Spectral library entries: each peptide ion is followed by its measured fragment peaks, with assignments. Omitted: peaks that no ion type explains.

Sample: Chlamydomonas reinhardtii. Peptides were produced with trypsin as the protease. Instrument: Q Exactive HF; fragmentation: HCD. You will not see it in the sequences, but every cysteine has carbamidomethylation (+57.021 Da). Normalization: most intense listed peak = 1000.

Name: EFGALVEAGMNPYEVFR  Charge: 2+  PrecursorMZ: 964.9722
#1 136.076, 236 imm. Y
#2 157.134, 104 int(AL-CO)
#3 175.119, 949 y1
#4 185.128, 131 int(AL)
#5 185.165, 221 int(LV-CO)
#6 201.124, 222 int(VE-CO)
#7 205.098, 254 int(FG)
#8 212.103, 167 int(NP)
#9 213.159, 147 int(LV)
#10 229.118, 262 int(VE)
#11 233.128, 328 int(PY-CO)
#12 242.150, 347 int(GAL)
#13 249.123, 379 a2
#14 258.107, 152 int(EAG)
#15 259.108, 1000 b2-H2O
#16 261.124, 289 int(PY)
#17 276.135, 383 int(FGA)
#18 277.118, 191 b2
#19 300.158, 96 int(VEA)
#20 316.130, 513 b3-H2O
#21 322.188, 148 y2
#22 334.138, 318 b3
#23 377.183, 125 a4
#24 387.166, 580 b4-H2O
#25 389.219, 113 int(FGAL)
#26 390.164, 376 int(PYE)
#27 405.178, 187 b4
#28 421.256, 268 y3
#29 489.235, 211 int(PYEV)
#30 500.251, 91 b5-H2O
#31 810.416, 474 y6
#32 907.435, 144 y7-NH3
#33 924.451, 194 y7
#34 1055.505, 106 y8
#35 1112.519, 619 y9
#36 1183.553, 584 y10
#37 1294.580, 91 y11-H2O
#38 1295.588, 96 y11-NH3
#39 1312.598, 834 y11
#40 1411.663, 548 y12
#41 1524.744, 189 y13
Conf.: firm, 99%

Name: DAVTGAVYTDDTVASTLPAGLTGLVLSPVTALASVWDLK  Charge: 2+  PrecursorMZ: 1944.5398
#1 272.160, 184 int(AVT)
#2 280.167, 118 int(LSP-H2O)
#3 284.161, 133 int(SPV)
#4 286.140, 153 b3
#5 298.177, 186 int(LSP)
#6 302.114, 232 int(WD)
#7 329.181, 311 int(AVTG)
#8 332.109, 139 int(TDD)
#9 339.202, 282 int(LPAG)
#10 357.213, 119 y3-H2O
#11 369.214, 194 int(PVTA)
#12 375.224, 280 y3
#13 387.188, 188 b4
#14 440.250, 222 int(PAGLT)
#15 444.206, 186 b5
#16 482.300, 245 int(PVTAL)
#17 487.252, 192 a6
#18 495.171, 160 int(YTDD)
#19 515.246, 1000 b6
#20 553.334, 268 int(PVTALA)
#21 561.304, 583 y4
#22 586.322, 122 a7
#23 596.307, 197 b7-H2O
#24 614.314, 566 b7
#25 660.379, 176 y5
#26 747.404, 487 y6
#27 777.376, 200 b8
#28 818.442, 374 y7
#29 931.528, 238 y8
#30 1002.565, 150 y9
#31 1103.614, 288 y10
#32 1191.512, 130 b12-H2O
#33 1299.730, 685 y12
#34 1386.767, 465 y13
#35 1499.844, 216 y14
#36 1500.846, 264 y14 13C
#37 1598.913, 175 y15
#38 2208.265, 408 y22
#39 2209.271, 656 y22 13C
Conf.: firm, 99%

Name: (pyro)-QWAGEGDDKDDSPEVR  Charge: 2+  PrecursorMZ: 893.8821
#1 129.065, 97 int(AG)
#2 158.093, 135 y1-NH3
#3 159.076, 67 int(GE-CO)
#4 175.119, 540 y1
#5 187.071, 223 int(GE)
#6 199.108, 83 int(PE-CO)
#7 227.102, 113 int(PE)
#8 257.160, 136 y2-NH3
#9 258.109, 210 int(AGE)
#10 270.124, 304 a2
#11 274.187, 624 y2
#12 280.109, 133 b2-H2O
#13 298.118, 474 b2
#14 326.172, 144 int(PEV)
#15 369.155, 517 b3
#16 426.178, 146 b4
#17 473.230, 103 y8^2
#18 483.257, 92 y4-NH3
#19 500.284, 308 y4
#20 587.317, 1000 y5
#21 702.344, 336 y6
#22 817.368, 341 y7
#23 945.465, 269 y8
#24 1060.489, 168 y9
#25 1232.528, 221 y11
Conf.: firm, 99%